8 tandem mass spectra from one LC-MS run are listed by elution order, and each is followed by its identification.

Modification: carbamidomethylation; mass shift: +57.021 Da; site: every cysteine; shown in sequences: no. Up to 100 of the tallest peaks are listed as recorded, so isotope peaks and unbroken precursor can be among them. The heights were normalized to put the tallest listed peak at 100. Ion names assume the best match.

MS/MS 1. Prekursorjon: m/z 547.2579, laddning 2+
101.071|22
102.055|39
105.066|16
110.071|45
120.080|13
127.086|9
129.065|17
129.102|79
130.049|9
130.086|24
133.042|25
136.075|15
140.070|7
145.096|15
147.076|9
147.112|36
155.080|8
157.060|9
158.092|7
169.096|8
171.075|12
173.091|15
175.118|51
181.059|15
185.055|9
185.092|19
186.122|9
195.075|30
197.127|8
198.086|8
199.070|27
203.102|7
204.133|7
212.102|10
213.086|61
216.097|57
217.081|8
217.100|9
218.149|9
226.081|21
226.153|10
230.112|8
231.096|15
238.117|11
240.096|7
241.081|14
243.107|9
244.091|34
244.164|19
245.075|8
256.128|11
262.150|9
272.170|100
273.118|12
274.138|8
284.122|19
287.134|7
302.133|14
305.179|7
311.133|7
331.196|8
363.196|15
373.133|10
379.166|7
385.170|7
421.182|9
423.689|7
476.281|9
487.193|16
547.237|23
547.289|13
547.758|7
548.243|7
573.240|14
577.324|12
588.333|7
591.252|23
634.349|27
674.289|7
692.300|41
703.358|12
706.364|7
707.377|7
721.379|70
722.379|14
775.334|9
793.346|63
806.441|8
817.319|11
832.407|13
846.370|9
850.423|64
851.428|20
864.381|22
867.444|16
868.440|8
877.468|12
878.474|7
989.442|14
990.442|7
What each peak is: Imm-E at 102.055, y1-NH3 at 158.092, y1 at 175.118, a2 at 216.097, a2 13C at 217.100, b2-H2O at 226.081, b2 at 244.091, y2 at 262.150, y3 at 363.196, b3 at 373.133, y4 at 476.281, y5 at 577.324, y6 at 634.349, y7 at 721.379, y7 13C at 722.379, y8-H2O at 832.407, y8 at 850.423, y8 13C at 851.428
Best match: NEESGTLTSR (prob. 0.99)

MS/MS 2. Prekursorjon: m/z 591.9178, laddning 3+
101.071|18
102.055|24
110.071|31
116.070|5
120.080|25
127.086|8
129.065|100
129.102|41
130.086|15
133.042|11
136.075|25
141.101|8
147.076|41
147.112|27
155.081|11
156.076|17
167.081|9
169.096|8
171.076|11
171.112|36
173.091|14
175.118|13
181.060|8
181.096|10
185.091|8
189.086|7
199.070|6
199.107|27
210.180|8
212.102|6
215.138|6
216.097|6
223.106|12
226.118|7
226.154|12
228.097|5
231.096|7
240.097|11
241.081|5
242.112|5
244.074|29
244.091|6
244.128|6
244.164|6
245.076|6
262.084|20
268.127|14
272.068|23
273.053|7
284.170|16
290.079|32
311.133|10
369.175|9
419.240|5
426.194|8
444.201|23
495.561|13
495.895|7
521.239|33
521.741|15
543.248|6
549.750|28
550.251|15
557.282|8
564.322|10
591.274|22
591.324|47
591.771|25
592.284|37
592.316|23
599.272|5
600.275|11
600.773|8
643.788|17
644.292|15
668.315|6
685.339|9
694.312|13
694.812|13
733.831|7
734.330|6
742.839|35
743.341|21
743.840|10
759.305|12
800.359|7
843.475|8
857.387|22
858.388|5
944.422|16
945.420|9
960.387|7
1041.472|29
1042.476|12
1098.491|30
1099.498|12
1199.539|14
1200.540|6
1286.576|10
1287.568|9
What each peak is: Imm-Q at 101.071, a1 at 102.055, Imm-H at 110.071, y1-H2O at 129.102, y1-NH3 at 130.086, Imm-C(cam) at 133.042, y1 at 147.112, internal-GPS at 242.112, a2 at 262.084, b2-H2O at 272.068, y2 at 284.170, b2 at 290.079, y3 at 444.201, y14³⁺ at 495.561, y14³⁺ 13C at 495.895, y9²⁺ at 521.239, y9²⁺ 13C at 521.741, y10²⁺ at 549.750, y10²⁺ 13C at 550.251, y4 at 557.282, y11²⁺ at 600.275, y11²⁺ 13C at 600.773, y12²⁺ at 643.788, y12²⁺ 13C at 644.292, y5-NH3 at 668.315, y5 at 685.339, y13²⁺ at 694.312, y13²⁺ 13C at 694.812, y14-H2O²⁺ at 733.831, y14-H2O²⁺ 13C at 734.330, y14²⁺ at 742.839, y14²⁺ 13C at 743.341, y14²⁺ 13C2 at 743.840, y7 at 857.387, y7 13C at 858.388, y8 at 944.422, y8 13C at 945.420, y9 at 1041.472, y9 13C at 1042.476, y10 at 1098.491, y10 13C at 1099.498, y11 at 1199.539, y11 13C at 1200.540, y12 at 1286.576
Best match: ECPTSTGPSGDQLCHK (prob. 0.99)

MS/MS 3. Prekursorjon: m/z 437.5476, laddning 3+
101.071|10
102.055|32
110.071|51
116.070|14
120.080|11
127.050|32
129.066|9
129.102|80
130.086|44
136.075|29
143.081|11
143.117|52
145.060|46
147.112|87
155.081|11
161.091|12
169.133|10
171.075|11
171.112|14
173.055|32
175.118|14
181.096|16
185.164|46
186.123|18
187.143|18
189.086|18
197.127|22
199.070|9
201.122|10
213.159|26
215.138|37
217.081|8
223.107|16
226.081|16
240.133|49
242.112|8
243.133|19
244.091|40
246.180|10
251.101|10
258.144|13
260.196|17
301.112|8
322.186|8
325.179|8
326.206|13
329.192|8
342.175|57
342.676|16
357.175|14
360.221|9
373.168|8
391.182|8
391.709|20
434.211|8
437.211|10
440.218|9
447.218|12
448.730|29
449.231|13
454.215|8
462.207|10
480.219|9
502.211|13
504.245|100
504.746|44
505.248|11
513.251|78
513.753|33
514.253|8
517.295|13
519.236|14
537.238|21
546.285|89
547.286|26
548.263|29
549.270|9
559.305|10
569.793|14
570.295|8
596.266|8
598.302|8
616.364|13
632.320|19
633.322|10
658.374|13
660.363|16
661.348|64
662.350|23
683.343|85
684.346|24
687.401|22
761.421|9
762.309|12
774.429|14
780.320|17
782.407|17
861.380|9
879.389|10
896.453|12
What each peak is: Imm-E at 102.055, Imm-H at 110.071, y1-H2O at 129.102, y1-NH3 at 130.086, a2 at 145.060, y1 at 147.112, b2 at 173.055, y2 at 246.180, a3 at 258.144, internal-GEN at 301.112, y6²⁺ at 342.175, y6²⁺ 13C at 342.676, internal-LEN at 357.175, y3 at 360.221, y7²⁺ at 391.709, y8-NH3²⁺ at 440.218, y8²⁺ at 448.730, y8²⁺ 13C at 449.231, internal-ENVH at 480.219, y9-H2O²⁺ at 504.245, y9-H2O²⁺ 13C at 504.746, y9-H2O²⁺ 13C2 at 505.248, y9²⁺ at 513.251, y9²⁺ 13C at 513.753, y9²⁺ 13C2 at 514.253, y5 at 546.285, y5 13C at 547.286, y10²⁺ at 569.793, y10²⁺ 13C at 570.295, y11²⁺ at 598.302, y6 at 683.343, y6 13C at 684.346, y7 at 782.407, y8 at 896.453
Best match: DGLENVHGENVK (prob. 0.99)

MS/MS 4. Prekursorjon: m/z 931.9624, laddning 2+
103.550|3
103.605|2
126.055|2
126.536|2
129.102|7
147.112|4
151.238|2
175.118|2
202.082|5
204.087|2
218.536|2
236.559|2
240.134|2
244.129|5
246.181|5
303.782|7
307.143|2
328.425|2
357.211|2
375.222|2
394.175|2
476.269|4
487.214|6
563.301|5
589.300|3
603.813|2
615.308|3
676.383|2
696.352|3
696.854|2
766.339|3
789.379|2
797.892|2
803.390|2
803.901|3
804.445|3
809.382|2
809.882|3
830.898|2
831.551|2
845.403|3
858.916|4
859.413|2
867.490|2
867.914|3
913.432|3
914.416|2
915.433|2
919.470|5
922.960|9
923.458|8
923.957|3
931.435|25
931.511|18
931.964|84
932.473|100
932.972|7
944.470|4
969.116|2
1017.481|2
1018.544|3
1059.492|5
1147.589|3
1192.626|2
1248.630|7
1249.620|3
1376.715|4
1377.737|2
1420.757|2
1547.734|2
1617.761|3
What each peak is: y1-H2O at 129.102, y1 at 147.112, b2-H2O at 240.134, internal-DK at 244.129, y2 at 246.181, y3-H2O at 357.211, y3 at 375.222, y4 at 476.269, b4 at 487.214, y5 at 563.301, b5 at 615.308, y6 at 676.383, y14²⁺ at 803.390, y7 at 804.445, b14²⁺ at 809.382, b14²⁺ 13C at 809.882, b7 at 845.403, b15²⁺ at 858.916, b15²⁺ 13C at 859.413, y15²⁺ at 867.914, y8 at 919.470, parent-H2O²⁺ at 922.960, parent-H2O²⁺ 13C at 923.458, parent-H2O²⁺ 13C2 at 923.957, parent²⁺ at 931.964, parent²⁺ 13C at 932.473, parent²⁺ 13C2 at 932.972, b8 at 944.470, y9 at 1018.544, b9 at 1059.492, y10 at 1147.589, y11 at 1248.630, y12 at 1376.715, b14 at 1617.761
Best match: KENDKTEVDQLSTEVK (prob. 0.90)

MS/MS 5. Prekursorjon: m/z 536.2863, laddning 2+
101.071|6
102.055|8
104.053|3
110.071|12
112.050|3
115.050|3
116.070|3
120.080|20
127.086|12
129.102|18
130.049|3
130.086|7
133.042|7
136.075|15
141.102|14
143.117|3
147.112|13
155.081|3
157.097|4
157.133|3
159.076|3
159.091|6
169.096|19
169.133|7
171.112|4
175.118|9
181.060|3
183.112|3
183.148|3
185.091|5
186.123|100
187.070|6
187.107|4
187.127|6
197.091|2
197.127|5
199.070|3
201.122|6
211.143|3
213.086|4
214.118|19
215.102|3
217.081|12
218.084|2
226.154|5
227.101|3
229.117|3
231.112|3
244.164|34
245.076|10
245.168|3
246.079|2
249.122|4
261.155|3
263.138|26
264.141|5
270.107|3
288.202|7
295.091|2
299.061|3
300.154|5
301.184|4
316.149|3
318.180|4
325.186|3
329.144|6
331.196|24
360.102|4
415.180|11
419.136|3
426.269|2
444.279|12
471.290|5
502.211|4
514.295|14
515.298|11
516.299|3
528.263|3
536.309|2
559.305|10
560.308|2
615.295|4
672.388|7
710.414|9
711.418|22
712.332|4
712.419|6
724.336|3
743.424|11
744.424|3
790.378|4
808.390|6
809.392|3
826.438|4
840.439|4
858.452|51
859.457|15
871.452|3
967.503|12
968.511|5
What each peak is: y1-H2O at 129.102, y1-NH3 at 130.086, y1 at 147.112, a2 at 186.123, a2 13C at 187.127, b2-NH3 at 197.091, b2 at 214.118, y2-H2O at 226.154, y2 at 244.164, y2 13C at 245.168, internal-DAL at 300.154, internal-DIS at 316.149, b3 at 329.144, y3 at 331.196, internal-DALD at 415.180, y4-H2O at 426.269, y4 at 444.279, y5 at 559.305, y5 13C at 560.308, y6 at 672.388, y7 at 743.424, y7 13C at 744.424, y8-H2O at 840.439, y8 at 858.452, y8 13C at 859.457
Best match: NVDALDISPK (prob. 0.99)

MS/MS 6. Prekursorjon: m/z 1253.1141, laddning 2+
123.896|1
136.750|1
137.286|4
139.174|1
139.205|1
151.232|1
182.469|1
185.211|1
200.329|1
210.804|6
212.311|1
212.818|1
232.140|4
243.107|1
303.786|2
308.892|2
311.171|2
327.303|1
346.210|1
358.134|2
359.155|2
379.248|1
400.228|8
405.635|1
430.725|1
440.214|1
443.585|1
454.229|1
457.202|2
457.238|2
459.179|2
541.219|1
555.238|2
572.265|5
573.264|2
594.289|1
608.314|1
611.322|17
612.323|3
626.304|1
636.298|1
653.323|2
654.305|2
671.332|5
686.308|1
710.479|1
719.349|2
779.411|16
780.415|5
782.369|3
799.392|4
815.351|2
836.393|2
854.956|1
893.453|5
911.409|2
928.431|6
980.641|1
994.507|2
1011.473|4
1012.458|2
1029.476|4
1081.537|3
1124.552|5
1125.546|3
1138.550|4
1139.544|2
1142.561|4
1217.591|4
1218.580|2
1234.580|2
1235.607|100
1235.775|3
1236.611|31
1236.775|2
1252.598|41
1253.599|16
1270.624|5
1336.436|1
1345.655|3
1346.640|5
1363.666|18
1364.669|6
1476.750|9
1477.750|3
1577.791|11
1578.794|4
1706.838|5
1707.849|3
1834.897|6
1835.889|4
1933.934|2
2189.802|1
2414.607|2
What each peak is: y2 at 232.140, internal-NQ at 243.107, b3-H2O at 311.171, internal-NQD at 358.134, internal-QET at 359.155, y4 at 400.228, b4-NH3 at 440.214, internal-NQDV at 457.202, b4 at 457.238, internal-TNQD at 459.179, b5-NH3 at 555.238, b5 at 572.265, b5 13C at 573.264, y6-NH3 at 594.289, y6 at 611.322, y6 13C at 612.323, b6-H2O at 653.323, b6-NH3 at 654.305, b6 at 671.332, y8 at 779.411, y8 13C at 780.415, b7-NH3 at 782.369, b7 at 799.392, y9 at 893.453, b8-NH3 at 911.409, b8 at 928.431, y10 at 994.507, b9-H2O at 1011.473, b9-NH3 at 1012.458, b9 at 1029.476, y11 at 1081.537, b10-H2O at 1124.552, b10-H2O 13C at 1125.546, y12 at 1138.550, y12 13C at 1139.544, b10 at 1142.561, y13-H2O at 1217.591, y13-NH3 at 1218.580, y13 at 1235.607, y13 13C at 1236.611, b11 at 1270.624, y14-H2O at 1345.655, y14-NH3 at 1346.640, y14 at 1363.666, y14 13C at 1364.669, y15 at 1476.750, y15 13C at 1477.750, y16 at 1577.791, y16 13C at 1578.794, y17 at 1706.838, y17 13C at 1707.849, y18 at 1834.897, y18 13C at 1835.889
Best match: LTNQDVQETLQPGSTNPAPNPAGR (prob. 0.99)

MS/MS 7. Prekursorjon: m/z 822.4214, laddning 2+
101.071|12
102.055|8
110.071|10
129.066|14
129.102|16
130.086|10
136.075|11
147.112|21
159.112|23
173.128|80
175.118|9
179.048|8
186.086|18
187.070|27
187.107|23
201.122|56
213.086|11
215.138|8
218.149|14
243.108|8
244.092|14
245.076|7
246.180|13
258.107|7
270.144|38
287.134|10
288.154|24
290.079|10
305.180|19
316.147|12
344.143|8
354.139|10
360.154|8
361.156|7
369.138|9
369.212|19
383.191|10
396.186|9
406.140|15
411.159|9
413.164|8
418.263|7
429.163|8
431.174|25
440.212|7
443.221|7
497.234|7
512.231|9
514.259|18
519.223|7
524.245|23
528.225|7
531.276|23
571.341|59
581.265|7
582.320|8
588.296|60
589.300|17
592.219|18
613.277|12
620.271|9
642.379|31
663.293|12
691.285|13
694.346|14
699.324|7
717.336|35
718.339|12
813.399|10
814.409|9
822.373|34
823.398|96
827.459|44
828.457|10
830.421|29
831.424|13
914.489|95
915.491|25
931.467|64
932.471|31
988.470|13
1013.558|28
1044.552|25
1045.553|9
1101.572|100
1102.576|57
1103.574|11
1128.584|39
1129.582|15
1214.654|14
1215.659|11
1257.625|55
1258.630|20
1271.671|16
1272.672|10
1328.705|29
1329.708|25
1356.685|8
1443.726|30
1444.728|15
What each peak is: Imm-Q at 101.071, Imm-E at 102.055, y1-H2O at 129.102, y1-NH3 at 130.086, y1 at 147.112, a2 at 173.128, b2 at 201.122, y2 at 246.180, b3-H2O at 270.144, b3 at 288.154, internal-SVE at 316.147, internal-VED at 344.143, b4-H2O at 369.212, internal-SVED at 431.174, y5 at 571.341, b6-H2O at 613.277, y6 at 642.379, y8 at 827.459, y8 13C at 828.457, y9 at 914.489, y9 13C at 915.491, y10 at 1013.558, y11 at 1128.584, y11 13C at 1129.582, y12 at 1257.625, y12 13C at 1258.630, y13 at 1356.685, y14 at 1443.726, y14 13C at 1444.728
Best match: TVSVEDVSGQAPDIVK (prob. 0.99)

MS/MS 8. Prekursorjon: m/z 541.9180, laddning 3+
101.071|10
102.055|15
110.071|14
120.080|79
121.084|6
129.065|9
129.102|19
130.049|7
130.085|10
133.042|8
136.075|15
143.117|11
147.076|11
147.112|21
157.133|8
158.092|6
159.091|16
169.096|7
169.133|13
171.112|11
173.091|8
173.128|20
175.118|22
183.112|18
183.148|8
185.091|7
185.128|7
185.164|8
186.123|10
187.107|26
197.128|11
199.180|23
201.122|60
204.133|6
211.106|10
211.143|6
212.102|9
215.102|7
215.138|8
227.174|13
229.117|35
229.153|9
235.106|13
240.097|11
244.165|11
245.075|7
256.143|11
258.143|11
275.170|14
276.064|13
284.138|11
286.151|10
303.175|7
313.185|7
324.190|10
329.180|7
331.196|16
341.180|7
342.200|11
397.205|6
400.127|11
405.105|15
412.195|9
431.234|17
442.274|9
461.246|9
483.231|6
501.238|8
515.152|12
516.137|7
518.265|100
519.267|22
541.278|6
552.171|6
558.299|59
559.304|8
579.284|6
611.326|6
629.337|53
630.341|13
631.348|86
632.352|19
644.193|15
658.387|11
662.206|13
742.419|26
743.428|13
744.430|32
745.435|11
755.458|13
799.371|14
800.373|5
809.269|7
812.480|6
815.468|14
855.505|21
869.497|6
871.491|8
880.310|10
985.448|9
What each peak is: Imm-Q at 101.071, a1 at 102.055, Imm-F at 120.080, Imm-F 13C at 121.084, Imm-C(cam) at 133.042, y1-NH3 at 158.092, y1 at 175.118, b2-H2O at 240.097, y2-NH3 at 286.151, y2 at 303.175, internal-LSQ at 329.180, b3-H2O at 400.127, internal-CDE at 405.105, y3 at 431.234, y4-NH3 at 501.238, b4-H2O at 515.152, b4-NH3 at 516.137, y4 at 518.265, y4 13C at 519.267, internal-CDEF at 552.171, y5 at 631.348, y5 13C at 632.352, b5-H2O at 644.193, b5 at 662.206, y6 at 744.430, y6 13C at 745.435, b6 at 809.269, y7 at 815.468, b7 at 880.310
Best match: EQCDEFALLSQQR (prob. 0.99)

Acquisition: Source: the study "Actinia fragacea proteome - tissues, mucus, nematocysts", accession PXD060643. This sample is of Actinia fragacea origin. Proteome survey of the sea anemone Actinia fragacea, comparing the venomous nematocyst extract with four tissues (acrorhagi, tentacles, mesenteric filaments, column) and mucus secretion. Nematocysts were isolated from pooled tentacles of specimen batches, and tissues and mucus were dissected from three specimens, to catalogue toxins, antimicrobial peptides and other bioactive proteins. Experimental condition: extract: SDT buffer protein extract, trypsin digest. Digestion protease: trypsin. MS instrument: Q Exactive HF | fragmentation: HCD.